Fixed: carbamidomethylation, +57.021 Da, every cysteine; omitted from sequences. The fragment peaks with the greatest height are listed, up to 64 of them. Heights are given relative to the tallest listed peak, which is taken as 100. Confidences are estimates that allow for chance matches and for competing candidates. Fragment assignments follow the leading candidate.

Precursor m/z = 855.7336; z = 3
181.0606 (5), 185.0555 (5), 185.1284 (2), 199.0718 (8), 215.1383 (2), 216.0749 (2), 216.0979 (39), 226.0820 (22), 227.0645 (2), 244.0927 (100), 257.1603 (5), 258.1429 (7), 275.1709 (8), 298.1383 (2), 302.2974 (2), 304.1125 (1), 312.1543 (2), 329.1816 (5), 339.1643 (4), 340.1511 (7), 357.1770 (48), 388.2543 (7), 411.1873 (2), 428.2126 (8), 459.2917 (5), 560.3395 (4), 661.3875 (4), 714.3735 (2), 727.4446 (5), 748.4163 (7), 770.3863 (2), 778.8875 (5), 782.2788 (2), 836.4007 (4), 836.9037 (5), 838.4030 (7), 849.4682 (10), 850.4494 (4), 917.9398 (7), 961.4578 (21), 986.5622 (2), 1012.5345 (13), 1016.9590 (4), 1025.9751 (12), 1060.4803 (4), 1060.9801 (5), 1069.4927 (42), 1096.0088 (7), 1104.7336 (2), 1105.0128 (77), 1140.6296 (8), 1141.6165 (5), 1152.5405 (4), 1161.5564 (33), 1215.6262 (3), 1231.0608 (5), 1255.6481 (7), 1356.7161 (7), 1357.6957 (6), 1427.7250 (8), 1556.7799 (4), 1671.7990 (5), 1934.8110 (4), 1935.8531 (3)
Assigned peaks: 275.1709: y2 | 388.2543: y3 | 459.2917: y4 | 560.3395: y5 | 661.3875: y6 | 748.4163: y7 | 849.4682: y8 | 1012.5345: y9 | 1140.6296: y10 | 1255.6481: y11 | 1356.7161: y12 | 1427.7250: y13 | 714.3735: y13 2+ | 1556.7799: y14 | 778.8875: y14 2+ | 1671.7990: y15 | 836.4007: y15 2+ | 917.9398: y16 2+ | 961.4578: y17 2+ | 1025.9751: y18 2+ | 1069.4927: y19 2+ | 1105.0128: y20 2+ | 1161.5564: y21 2+ | 244.0927: b2 | 357.1770: b3 | 428.2126: b4 | 257.1603: y2-H2O | 258.1429: y2-NH3 | 770.3863: y14-NH3 2+ | 1016.9590: y18-H2O 2+ | 1060.4803: y19-H2O 2+ | 1060.9801: y19-NH3 2+ | 1096.0088: y20-H2O 2+ | 1152.5405: y21-H2O 2+ | 226.0820: b2-H2O | 227.0645: b2-NH3 | 339.1643: b3-H2O | 340.1511: b3-NH3 | 411.1873: b4-NH3 | 216.0979: a2 | 329.1816: a3 | 185.1284: int(IA) | 304.1125: int(SES) | 836.9037: y15 2+ isotope
Rank 1: NEIASESYDEATDKYTSTTALQK, probability 99%
Monoisotopic mass: 2564.1766 Da; Mass error: +0.9 ppm; Bonds covered: 20 of 22; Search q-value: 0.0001; Measured neutral mass: 2564.179 Da; Order not shown by the fragments: N1-E2, Q22-K23

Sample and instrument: The digesting enzyme was trypsin.